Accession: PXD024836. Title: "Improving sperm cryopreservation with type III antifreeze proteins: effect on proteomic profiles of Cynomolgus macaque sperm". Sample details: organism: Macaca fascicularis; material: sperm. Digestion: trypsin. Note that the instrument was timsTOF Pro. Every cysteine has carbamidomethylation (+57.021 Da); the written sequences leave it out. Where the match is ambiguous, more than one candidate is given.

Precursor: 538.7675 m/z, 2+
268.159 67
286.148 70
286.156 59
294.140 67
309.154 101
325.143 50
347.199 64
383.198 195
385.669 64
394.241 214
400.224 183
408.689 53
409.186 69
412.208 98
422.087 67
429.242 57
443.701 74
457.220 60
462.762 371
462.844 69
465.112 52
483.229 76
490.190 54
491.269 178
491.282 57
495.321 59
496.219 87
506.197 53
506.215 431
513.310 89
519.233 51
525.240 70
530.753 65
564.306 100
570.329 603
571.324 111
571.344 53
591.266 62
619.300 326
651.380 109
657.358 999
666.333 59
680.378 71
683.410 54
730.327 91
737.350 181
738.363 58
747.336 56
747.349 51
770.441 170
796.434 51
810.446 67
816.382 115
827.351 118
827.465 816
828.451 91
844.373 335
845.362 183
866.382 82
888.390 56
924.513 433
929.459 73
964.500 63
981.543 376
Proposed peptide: FLS[Dehydrated]QIESDR (possible)
Observed mass: 1075.520 Da
Assigned peaks:
506.215	y4
619.300	y5
747.349	y6
816.382	y7
408.689	y7^2+
929.459	y8
571.324	b5
730.327	y6-17